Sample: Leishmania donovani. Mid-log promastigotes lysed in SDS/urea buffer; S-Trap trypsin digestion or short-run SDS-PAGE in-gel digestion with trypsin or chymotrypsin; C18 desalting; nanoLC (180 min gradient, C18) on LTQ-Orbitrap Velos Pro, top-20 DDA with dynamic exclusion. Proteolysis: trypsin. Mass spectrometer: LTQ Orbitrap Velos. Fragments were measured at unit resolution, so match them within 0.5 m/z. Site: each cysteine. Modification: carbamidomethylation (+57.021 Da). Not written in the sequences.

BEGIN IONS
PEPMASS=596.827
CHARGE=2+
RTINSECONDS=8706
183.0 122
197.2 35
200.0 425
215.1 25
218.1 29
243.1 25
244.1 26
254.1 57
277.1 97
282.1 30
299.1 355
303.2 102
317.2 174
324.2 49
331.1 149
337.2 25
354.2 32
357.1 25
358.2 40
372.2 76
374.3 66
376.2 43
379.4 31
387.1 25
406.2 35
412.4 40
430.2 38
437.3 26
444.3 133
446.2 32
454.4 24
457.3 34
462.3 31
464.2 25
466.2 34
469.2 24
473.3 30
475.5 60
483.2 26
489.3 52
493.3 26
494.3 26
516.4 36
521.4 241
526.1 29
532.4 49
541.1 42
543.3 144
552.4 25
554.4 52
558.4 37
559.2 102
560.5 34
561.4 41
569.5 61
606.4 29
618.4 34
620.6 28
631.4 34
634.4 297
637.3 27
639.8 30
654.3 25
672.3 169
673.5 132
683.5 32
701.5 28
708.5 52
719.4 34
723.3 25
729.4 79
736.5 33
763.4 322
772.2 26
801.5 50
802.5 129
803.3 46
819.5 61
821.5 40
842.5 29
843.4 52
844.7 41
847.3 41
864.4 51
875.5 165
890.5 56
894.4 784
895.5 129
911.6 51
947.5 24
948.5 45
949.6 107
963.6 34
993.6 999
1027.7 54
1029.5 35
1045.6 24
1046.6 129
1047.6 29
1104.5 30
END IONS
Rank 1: AQVMELFAGVK, probability 99%
Modifications: none | Formula: C54H89N13O15S | Matched intensity: 55% | Observed mass: 1191.639 Da
Fragment assignments: 183.0 (b2-NH3), 200.0 (b2), 282.1 (b3-NH3), 299.1 (b3), 303.2 (y3), 374.3 (y4), 430.2 (b4), 521.4 (y5), 559.2 (b5), 634.4 (y6), 654.3 (b6-H2O), 672.3 (b6), 763.4 (y7), 819.5 (b7), 890.5 (b8), 894.4 (y8), 895.5 (y8 13C), 947.5 (b9), 993.6 (y9), 1029.5 (b10-NH3), 1046.6 (b10), 1047.6 (b10 13C)